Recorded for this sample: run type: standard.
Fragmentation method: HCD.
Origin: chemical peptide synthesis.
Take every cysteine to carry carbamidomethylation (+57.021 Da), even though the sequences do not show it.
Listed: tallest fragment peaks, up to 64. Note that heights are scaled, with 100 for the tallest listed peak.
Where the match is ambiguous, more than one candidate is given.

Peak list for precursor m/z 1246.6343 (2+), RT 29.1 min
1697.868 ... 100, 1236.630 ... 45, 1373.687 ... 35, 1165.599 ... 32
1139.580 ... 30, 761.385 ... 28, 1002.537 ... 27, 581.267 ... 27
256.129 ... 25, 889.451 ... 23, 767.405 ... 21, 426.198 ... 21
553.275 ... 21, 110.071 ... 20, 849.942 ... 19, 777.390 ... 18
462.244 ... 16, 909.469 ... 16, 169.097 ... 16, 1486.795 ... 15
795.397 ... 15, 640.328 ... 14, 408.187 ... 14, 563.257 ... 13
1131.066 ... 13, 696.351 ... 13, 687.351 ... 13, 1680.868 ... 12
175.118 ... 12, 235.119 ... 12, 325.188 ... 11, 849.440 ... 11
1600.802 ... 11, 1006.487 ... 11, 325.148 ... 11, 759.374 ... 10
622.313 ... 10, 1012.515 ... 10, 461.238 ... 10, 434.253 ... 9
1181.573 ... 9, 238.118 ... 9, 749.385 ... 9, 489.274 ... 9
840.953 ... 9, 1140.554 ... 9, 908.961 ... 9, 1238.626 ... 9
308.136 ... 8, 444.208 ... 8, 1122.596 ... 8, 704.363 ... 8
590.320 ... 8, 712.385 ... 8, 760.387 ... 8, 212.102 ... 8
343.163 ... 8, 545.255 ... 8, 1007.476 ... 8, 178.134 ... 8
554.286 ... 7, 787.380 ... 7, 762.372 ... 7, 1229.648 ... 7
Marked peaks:
* 175.118 = y1
* 489.274 = y4
* 590.320 = y5
* 704.363 = y6
* 761.385 = y7
* 889.451 = y8
* 1002.537 = y9
* 1165.599 = y10
* 1236.630 = y11
* 1373.687 = y12
* 687.351 = y12^2
* 1486.795 = y13
* 1600.802 = y14
* 1697.868 = y15
* 849.440 = y15^2
* 1139.580 = y21^2
* 795.397 = b8
* 1006.487 = b10
* 1680.868 = y15-NH3
* 908.961 = y16-H2O^2
* 909.469 = y16-NH3^2
* 1131.066 = y21-NH3^2
* 1181.573 = y22-NH3^2
* 640.328 = b7-H2O
* 777.390 = b8-H2O
* 1238.626 = b12-H2O
* 767.405 = a8
* 169.097 = int(PA)
* 212.102 = int(PN)
* 235.119 = int(HP)
* 238.118 = int(PAS-H2O)
* 256.129 = int(PAS)
* 325.188 = int(PNL)
* 343.163 = int(PASS)
* 444.208 = int(PASST)
* 462.244 = int(HPNL)
* 581.267 = int(PASSTH)
* 110.071 = imm. H
* 849.942 = y15^2+i
Interpretation: LTPASSTHPNLHAYLQGNTQVSR 0.99
PTMs: none | Share of listed intensity explained: 74% | Cleavages seen: 14 of 22 | Order not fixed by the main ion series: L1-T2, P3-H8, Q20-S22